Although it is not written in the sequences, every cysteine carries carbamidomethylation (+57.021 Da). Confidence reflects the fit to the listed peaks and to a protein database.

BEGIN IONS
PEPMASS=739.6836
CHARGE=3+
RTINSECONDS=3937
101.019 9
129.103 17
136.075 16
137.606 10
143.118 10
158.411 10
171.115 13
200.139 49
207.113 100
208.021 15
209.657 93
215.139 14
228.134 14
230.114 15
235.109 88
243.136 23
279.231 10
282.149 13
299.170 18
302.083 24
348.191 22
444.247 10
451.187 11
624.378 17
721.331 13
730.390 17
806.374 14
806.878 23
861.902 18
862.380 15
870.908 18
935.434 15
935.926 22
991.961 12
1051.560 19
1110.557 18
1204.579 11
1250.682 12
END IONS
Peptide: SFIEEGIDDTPTQHEGINSK (90%)
Precursor error: +2.5 ppm
Explained intensity: 61%
Cleavages seen: 7 of 19
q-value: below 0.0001
Taxon: Liquorilactobacillus nagelii
Observed mass: 2216.029 Da
Peak annotations: 207.113: a_2 | 235.109: b_2 | 200.139: IN-CO internal | 243.136: IE internal | 806.878: y_15++ isotope | 348.191: b_3 | 870.908: y_16++ | 861.902: y_16-H2O++ | 1110.557: y_10 | 129.103: y_1-H2O | 935.434: b_17++ | 230.114: TQ internal | 862.380: y_16-NH3++ | 806.374: y_15++ | 228.134: IN internal | 215.139: IE-CO internal | 171.115: GI internal | 721.331: y_13++ | 991.961: y_18++ | 143.118: GI-CO internal | 444.247: y_4-NH3

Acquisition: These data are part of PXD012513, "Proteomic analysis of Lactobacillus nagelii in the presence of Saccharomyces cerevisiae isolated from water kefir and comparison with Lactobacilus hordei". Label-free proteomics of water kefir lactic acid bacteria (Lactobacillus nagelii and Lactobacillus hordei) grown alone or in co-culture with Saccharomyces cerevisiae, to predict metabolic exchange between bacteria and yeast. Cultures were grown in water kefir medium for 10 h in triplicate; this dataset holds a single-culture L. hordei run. Protease used: trypsin. Fragment spectra were generated by HCD and measured on Q Exactive HF.